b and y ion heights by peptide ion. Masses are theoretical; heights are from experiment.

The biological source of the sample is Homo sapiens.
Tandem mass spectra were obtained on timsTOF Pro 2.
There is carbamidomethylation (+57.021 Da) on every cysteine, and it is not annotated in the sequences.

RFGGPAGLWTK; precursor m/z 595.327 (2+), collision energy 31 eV
248.160;14 (y2)
361.198;14 (b3)
434.240;72 (y3)
547.324;16 (y4)
586.310;42 (b6)
604.345;100 (y5)
643.331;68 (b7)
756.415;63 (b8)
942.494;86 (b9)
1033.547;26 (y10)
1043.542;32 (b10)

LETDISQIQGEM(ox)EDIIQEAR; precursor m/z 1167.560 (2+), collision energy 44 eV
246.156;22 (y2)
375.199;44 (y3)
459.209;49 (b4)
503.257;21 (y4)
572.293;81 (b5)
659.325;54 (b6)
787.383;58 (b7)
844.452;71 (y7)
1028.526;100 (b9)
1085.547;24 (b10)
1214.590;27 (b11)
1306.594;30 (y11)
1434.653;13 (y12)

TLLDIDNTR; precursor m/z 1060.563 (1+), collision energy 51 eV
390.210;60 (y3)
443.250;42 (b4)
505.237;46 (y4)
618.321;100 (y5)
733.348;32 (y6)
785.404;75 (b7)
846.432;10 (y7)
886.452;36 (b8)

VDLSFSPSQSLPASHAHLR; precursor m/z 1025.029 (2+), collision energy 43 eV
425.262;85 (y3)
649.319;100 (b6)
791.427;44 (y7)
888.480;76 (y8)
1400.739;65 (y13)

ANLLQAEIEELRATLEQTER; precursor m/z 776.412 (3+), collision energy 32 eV
299.171;40 (b3)
412.255;72 (b4)
533.268;41 (y4)
540.314;64 (b5)
552.294;100 (y9^2)
611.351;17 (b6)
673.357;60 (y11^2)
737.878;35 (y12^2)
740.394;28 (b7)
775.394;7 (y6)
794.420;72 (y13^2)
853.478;26 (b8)
858.942;76 (y14^2)
876.442;26 (y7)
894.460;66 (y15^2)
947.479;22 (y8)
958.490;93 (y16^2)
982.520;17 (b9)
1015.032;64 (y17^2)
1071.574;59 (y18^2)
1077.058;79 (b19^2)

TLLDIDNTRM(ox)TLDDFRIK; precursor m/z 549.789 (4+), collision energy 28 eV
563.366;28 (y4)
577.797;58 (y9^2)
645.822;61 (b11^2)
655.848;47 (y10^2)
678.393;40 (y5)
763.393;39 (y12^2)
785.404;19 (b7)
793.420;62 (y6)
820.907;93 (y13^2)
877.449;100 (y14^2)
906.504;16 (y7)
934.962;43 (y15^2)
1007.552;32 (y8)

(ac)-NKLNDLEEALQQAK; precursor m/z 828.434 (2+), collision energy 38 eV
285.156;100 (b2)
346.208;19 (y3)
398.240;60 (b3)
474.267;41 (y4)
512.283;16 (b4)
587.351;15 (y5)
627.310;50 (b5)
658.388;58 (y6)
740.394;26 (b6)
787.431;45 (y7)
869.436;39 (b7)
916.473;35 (y8)
998.479;42 (b8)
1029.557;23 (y9)
1069.516;31 (b9)
1144.584;13 (y10)
1182.600;22 (b10)
1258.627;16 (y11)
1310.659;11 (b11)
1371.711;38 (y12)
1438.717;36 (b12)

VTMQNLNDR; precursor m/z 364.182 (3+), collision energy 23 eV
290.146;44 (y2)
332.164;55 (b3)
404.189;39 (y3)
517.273;41 (y4)
631.316;31 (y5)
759.374;100 (y6)
890.415;31 (y7)

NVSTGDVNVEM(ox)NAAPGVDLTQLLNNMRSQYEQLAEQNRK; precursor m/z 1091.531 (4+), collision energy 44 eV
459.220;100 (b5)
574.247;73 (b6)
673.315;53 (b7)
745.395;99 (y6)
787.358;29 (b8)
825.421;88 (y13^2)
858.479;38 (y7)
886.427;98 (b9)
947.963;13 (y15^2)
1015.469;54 (b10)
1061.526;90 (y17^2)
1162.505;23 (b11)
1232.622;54 (y20^2)
1346.677;80 (y22^2)
1418.622;90 (b14)
1473.249;34 (y25^2)
1508.767;23 (y26^2)
1544.286;68 (y27^2)

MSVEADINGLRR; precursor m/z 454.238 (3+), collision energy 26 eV
364.730;56 (y6^2)
422.243;50 (y7^2)
457.762;71 (y8^2)
522.283;100 (y9^2)
571.817;76 (y10^2)
615.333;78 (y11^2)
615.369;74 (y5)
728.453;8 (y6)
843.480;27 (y7)
914.517;29 (y8)

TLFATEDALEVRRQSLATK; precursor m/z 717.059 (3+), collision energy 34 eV
362.207;24 (b3)
433.245;38 (b4)
529.825;29 (y9^2)
686.407;55 (y12^2)
743.920;42 (y13^2)
808.442;39 (y14^2)
858.966;42 (y15^2)
894.484;100 (y16^2)
968.018;71 (y17^2)
1024.560;33 (y18^2)

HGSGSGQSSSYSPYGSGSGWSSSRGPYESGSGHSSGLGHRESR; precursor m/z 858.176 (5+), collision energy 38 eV
306.130;43 (b7^2)
483.195;59 (b6)
547.295;8 (y4)
561.726;100 (b12^2)
611.253;44 (b7)
640.316;60 (y12^2)
698.285;22 (b8)
720.295;54 (b15^2)
785.317;17 (b9)
792.321;43 (b17^2)
872.349;66 (b10)
950.438;82 (y18^2)
1035.413;84 (b11)
1122.445;40 (b12)
1382.561;33 (b14)